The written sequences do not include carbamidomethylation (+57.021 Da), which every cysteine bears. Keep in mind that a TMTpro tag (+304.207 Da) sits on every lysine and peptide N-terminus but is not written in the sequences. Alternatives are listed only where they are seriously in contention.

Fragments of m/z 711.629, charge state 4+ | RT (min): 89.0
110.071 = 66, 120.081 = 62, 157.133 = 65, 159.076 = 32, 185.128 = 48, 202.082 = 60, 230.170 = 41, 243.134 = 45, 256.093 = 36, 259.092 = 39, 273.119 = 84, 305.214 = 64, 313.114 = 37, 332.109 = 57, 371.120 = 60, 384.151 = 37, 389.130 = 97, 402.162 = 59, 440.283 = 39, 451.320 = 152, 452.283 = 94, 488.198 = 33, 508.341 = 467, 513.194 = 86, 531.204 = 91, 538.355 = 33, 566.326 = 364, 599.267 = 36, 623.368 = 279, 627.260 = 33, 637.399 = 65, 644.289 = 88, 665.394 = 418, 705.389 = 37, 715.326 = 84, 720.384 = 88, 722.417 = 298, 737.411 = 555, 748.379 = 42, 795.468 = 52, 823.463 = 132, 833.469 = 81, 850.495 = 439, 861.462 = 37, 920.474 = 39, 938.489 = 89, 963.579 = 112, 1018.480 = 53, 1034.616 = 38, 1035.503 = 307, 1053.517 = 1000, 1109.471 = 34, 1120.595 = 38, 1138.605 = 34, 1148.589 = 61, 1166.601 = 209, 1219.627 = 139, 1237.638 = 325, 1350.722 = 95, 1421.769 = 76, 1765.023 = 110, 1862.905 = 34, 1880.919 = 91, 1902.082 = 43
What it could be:
- FNVGTDDIAIEESNAIINDGK	99%
Molecular formula: C111[13C]14H201N27[15N]4O43
Calculated mass: 2842.4846 Da
Explained intensity: 85%
Cleavages seen: 17 of 20
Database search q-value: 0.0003
From protein: Neurexin-1 (Nrxn1, Q63372)
Residues: 1214-1234
Taxon: Rattus norvegicus
Residues the ladder does not order: E11-N14
Fragment annotation:
- 120.081: Imm-F
- 157.133: internal-IA-CO
- 159.076: internal-GT
- 185.128: internal-IA
- 202.082: internal-SN
- 243.134: internal-IE
- 259.092: internal-EE
- 273.119: internal-SNA
- 305.214: intact tag
- 332.109: internal-TDD
- 389.130: internal-GTDD
- 402.162: internal-ESNA
- 451.320: y1
- 452.283: b1
- 508.341: y2
- 566.326: b2
- 623.368: y3
- 637.399: a3
- 665.394: b3
- 705.389: b4-NH3
- 720.384: y4-NH3
- 722.417: b4
- 737.411: y4
- 795.468: a5
- 823.463: b5
- 833.469: y5-NH3
- 850.495: y5
- 920.474: b6-H2O
- 938.489: b6
- 963.579: y6
- 1034.616: y7
- 1035.503: b7-H2O
- 1053.517: b7
- 1138.605: a8
- 1148.589: b8-H2O
- 1166.601: b8
- 1219.627: b9-H2O
- 1237.638: b9
- 1350.722: b10
- 1862.905: b15-H2O
- 1880.919: b15

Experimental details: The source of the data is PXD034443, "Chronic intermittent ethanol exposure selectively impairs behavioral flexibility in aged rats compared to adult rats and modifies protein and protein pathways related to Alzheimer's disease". Sampled organism(s): Rattus norvegicus. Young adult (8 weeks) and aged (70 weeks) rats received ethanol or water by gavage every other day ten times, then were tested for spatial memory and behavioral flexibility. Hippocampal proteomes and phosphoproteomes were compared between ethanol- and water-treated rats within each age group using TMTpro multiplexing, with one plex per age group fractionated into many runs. Experimental condition: material: hippocampus; time: aged (70 weeks old at start); tmt mix: ethanol gavage and water gavage rats; fraction: 18. Proteins were subjected to digestion with trypsin. Instrument for these spectra: Q Exactive HF.